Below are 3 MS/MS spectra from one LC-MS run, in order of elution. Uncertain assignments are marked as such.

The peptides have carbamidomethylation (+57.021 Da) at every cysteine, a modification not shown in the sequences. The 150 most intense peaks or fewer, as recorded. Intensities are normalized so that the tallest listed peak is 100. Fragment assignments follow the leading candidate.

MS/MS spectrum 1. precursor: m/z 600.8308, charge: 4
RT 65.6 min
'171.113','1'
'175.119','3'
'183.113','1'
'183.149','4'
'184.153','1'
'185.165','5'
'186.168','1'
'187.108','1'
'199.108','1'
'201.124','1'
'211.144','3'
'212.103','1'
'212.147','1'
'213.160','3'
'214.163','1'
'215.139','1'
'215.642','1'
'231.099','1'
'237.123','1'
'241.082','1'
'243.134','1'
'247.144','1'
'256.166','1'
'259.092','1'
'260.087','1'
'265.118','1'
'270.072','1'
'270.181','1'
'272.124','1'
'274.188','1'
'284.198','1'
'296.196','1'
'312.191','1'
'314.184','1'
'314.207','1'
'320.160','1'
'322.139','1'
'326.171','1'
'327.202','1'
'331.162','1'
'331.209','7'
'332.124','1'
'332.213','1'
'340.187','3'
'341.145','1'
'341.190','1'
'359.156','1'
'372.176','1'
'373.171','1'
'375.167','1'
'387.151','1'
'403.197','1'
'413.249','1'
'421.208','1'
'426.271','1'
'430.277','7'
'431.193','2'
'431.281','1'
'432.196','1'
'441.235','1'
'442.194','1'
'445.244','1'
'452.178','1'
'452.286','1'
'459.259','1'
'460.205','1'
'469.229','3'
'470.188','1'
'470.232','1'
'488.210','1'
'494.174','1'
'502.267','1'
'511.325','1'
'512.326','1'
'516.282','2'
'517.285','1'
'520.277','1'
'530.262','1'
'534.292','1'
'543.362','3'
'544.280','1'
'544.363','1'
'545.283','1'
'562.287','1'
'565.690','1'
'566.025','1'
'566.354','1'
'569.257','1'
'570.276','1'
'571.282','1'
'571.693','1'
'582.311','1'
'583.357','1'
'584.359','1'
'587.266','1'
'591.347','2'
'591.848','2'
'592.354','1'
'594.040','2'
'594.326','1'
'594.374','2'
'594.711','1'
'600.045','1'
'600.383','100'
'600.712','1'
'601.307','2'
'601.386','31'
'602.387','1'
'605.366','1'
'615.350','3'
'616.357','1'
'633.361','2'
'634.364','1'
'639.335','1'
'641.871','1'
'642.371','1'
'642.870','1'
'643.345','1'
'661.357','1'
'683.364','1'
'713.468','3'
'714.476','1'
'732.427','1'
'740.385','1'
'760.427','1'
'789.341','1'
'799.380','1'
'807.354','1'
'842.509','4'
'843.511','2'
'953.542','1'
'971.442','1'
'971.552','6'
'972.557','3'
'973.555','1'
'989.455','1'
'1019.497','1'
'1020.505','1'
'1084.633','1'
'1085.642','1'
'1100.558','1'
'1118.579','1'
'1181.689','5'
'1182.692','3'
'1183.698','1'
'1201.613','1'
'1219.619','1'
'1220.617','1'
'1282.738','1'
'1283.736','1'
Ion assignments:
175.12: y1 +R
274.19: y2 +V
331.21: y3 +G
430.28: y4 +V
543.36: y5 +L
713.47: y7 +IG
842.51: y8 +E
971.55: y9 +E
1084.63: y10 +I
1181.69: y11 +P
591.35: y11^2
1282.74: y12 +T
641.87: y12^2
213.16: b2 +LV
314.21: b3 +T
534.29: b5 +YG
633.36: b6 +V
732.43: b7 +V
1019.50: b10 +S(+27.99)GD
1118.58: b11 +V
1219.62: b12 +T
314.18: y3-NH3
413.25: y4-NH3
583.36: y6-NH3
953.54: y9-H2O
296.20: b3-H2O
459.26: b4-H2O
516.28: b5-H2O
615.35: b6-H2O
1100.56: b11-H2O
1201.61: b12-H2O
185.17: a2
605.37: a6
171.11: int. IG
183.11: int. VT-H2O
183.15: int. PI-CO
199.11: int. TP
201.12: int. VT
211.14: int. PI
215.14: int. IE-CO
231.10: int. EE-CO
237.12: int. TY-CO
241.08: int. EE-H2O
243.13: int. IE
256.17: int. GVV
259.09: int. EE
265.12: int. TY
270.18: int. GLV
272.12: int. VS(+27.99)G
284.20: int. IGL
312.19: int. TPI
320.16: int. YGV
322.14: int. TYG
327.20: int. GLVG
340.19: int. PIE
372.18: int. IEE
373.17: int. GDVT
387.15: int. VS(+27.99)GD
421.21: int. VTYG
441.24: int. TPIE
469.23: int. PIEE
582.31: int. PIEEI
639.34: int. PIEEIG
184.15: int. PI-CO M+1
186.17: a2 M+1
212.15: int. PI M+1
214.16: b2 M+1
332.21: y3 M+1
341.19: int. PIE M+1
431.28: y4 M+1
470.23: int. PIEE M+1
517.29: b5-H2O M+1
544.36: y5 M+1
584.36: y6-NH3 M+1
591.85: y11^2 M+1
592.35: y11^2 M+2
616.36: b6-H2O M+1
634.36: b6 M+1
642.37: y12^2 M+1
642.87: y12^2 M+2
714.48: y7 M+1
843.51: y8 M+1
972.56: y9 M+1
973.56: y9 M+2
1020.51: b10 M+1
1085.64: y10 M+1
1182.69: y11 M+1
1183.70: y11 M+2
1220.62: b12 M+1
1283.74: y12 M+1
Best hit: LVTYGVVS(+27.99)GDVTPIEEIGLVGVR, probability 0.85

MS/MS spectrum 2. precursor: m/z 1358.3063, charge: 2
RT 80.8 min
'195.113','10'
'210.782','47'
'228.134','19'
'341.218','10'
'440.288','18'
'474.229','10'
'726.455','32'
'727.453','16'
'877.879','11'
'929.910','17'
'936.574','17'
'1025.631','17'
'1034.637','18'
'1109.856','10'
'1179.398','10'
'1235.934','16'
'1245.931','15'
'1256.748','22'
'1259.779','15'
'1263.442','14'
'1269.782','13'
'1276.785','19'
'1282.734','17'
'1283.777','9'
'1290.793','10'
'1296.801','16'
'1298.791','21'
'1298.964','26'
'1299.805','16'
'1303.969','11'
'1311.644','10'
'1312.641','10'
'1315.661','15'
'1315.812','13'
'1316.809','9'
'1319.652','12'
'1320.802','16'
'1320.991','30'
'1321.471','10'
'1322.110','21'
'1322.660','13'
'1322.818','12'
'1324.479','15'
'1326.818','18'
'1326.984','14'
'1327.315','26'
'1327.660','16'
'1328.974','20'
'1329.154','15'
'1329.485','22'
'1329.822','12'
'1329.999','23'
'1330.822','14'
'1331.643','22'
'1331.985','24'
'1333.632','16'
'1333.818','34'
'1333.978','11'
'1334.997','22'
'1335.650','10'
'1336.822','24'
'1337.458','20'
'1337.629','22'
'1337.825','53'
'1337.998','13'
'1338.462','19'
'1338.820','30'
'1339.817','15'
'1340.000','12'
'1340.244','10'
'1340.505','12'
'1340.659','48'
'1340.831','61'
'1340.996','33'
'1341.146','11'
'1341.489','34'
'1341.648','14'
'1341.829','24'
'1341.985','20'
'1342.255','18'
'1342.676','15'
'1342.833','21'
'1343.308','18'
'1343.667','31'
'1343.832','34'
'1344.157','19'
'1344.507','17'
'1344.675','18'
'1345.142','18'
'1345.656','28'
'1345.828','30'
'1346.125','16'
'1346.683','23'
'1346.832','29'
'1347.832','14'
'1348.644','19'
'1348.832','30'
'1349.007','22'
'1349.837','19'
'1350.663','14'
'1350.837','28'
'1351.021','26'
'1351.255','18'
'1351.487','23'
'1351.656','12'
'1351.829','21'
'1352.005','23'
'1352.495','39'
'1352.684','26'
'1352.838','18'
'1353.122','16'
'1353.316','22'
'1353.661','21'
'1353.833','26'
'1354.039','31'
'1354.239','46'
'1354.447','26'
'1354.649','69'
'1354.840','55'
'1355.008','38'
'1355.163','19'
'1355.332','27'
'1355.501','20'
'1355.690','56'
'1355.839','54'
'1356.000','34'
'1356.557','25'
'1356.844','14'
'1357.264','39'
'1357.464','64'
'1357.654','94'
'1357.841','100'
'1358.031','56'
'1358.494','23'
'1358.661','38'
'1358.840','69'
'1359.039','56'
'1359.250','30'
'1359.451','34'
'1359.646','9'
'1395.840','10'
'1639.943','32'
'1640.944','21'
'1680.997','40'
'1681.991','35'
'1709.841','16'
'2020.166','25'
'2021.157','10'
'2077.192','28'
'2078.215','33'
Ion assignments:
1681.00: y16
2020.17: y19 +PEL
2077.19: y20 +G
228.13: b2 +IN
341.22: b3 +L
440.29: b4 +V
1034.64: b10
1345.83: b13 +PLT
1346.83: b13 M+1
1347.83: b13 M+2
1681.99: y16 M+1
2021.16: y19 M+1
Best hit: INLVVVGPELPLTLGLTDQLQALGIK isolated at M+1, probability 0.45

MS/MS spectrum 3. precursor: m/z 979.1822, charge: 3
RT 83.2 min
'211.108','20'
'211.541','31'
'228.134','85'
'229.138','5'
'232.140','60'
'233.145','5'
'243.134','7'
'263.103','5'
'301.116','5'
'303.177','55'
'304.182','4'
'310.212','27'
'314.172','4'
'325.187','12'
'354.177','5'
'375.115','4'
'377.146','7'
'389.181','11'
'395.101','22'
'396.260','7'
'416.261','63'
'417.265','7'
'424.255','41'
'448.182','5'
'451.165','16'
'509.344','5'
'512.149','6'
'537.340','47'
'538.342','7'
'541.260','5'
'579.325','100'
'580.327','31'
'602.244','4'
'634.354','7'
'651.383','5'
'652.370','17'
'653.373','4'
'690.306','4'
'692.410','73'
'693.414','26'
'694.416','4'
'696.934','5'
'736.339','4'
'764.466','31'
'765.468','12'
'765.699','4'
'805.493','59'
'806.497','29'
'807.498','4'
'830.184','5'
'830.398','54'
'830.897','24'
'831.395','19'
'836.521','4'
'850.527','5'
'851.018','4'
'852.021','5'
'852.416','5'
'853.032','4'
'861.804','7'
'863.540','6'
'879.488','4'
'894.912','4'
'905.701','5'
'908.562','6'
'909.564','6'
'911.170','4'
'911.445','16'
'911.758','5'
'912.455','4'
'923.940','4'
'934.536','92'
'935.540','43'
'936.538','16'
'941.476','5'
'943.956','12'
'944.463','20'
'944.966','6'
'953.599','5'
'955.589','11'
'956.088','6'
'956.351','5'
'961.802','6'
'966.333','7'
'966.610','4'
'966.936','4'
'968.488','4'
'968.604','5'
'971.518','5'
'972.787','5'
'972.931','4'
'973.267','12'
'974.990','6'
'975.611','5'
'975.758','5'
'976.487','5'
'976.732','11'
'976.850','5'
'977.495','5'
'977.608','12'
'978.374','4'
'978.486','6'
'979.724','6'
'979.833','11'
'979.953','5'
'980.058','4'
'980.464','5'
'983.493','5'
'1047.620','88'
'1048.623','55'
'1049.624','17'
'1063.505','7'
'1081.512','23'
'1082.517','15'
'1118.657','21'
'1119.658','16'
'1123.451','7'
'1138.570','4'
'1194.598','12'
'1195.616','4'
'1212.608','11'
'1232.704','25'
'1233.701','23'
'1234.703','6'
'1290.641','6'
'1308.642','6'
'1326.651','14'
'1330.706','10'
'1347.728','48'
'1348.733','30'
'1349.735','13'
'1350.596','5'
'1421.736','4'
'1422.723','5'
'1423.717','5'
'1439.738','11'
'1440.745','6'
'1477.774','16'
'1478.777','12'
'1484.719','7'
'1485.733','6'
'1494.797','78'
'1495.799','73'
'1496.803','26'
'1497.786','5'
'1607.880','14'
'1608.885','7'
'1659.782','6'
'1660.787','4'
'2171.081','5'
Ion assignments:
232.14: y2 +GR
303.18: y3 +A
416.26: y4 +L
579.33: y5 +Y
692.41: y6 +L
805.49: y7 +L
934.54: y8 +E
1047.62: y9 +L
1118.66: y10 +A
1232.70: y11 +N
1347.73: y12 +D
1494.80: y13 +F
1607.88: y14 +I
228.13: b2 +VQ
325.19: b3 +P
424.26: b4 +V
537.34: b5 +I
651.38: b6 +N
764.47: b7 +I
879.49: b8 +D
1138.57: b11 +GSD
1326.65: b13 +ST
1439.74: b14 +I
1330.71: y12-NH3
1477.77: y13-NH3
211.11: b2-NH3
634.35: b6-NH3
1308.64: b13-H2O
1421.74: b14-H2O
1422.72: b14-NH3
396.26: a4
509.34: a5
243.13: int. LE
263.10: int. FD
301.12: int. DNA
310.21: int. PVI
314.17: int. ALE
375.12: int. DGSD
377.15: int. FDN
448.18: int. FDNA
652.37: int. PVINID
229.14: b2 M+1
233.15: y2 M+1
304.18: y3 M+1
417.27: y4 M+1
538.34: b5 M+1
580.33: y5 M+1
653.37: int. PVINID M+1
693.41: y6 M+1
694.42: y6 M+2
765.47: b7 M+1
806.50: y7 M+1
807.50: y7 M+2
935.54: y8 M+1
936.54: y8 M+2
1048.62: y9 M+1
1049.62: y9 M+2
1119.66: y10 M+1
1233.70: y11 M+1
1234.70: y11 M+2
1348.73: y12 M+1
1349.74: y12 M+2
1423.72: b14-NH3 M+1
1440.75: b14 M+1
1478.78: y13-NH3 M+1
1495.80: y13 M+1
1496.80: y13 M+2
1608.89: y14 M+1
Best hit: VQPVINIDGSDSTIFDNALELLYLAGR isolated at M+2, probability 0.99

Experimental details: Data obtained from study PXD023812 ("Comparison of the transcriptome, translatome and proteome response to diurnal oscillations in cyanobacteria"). Species sampled: Synechocystis sp. PCC 6803 substr. GT-I. The enzyme used for digestion was trypsin. Instrument and fragmentation method: Q Exactive HF, HCD.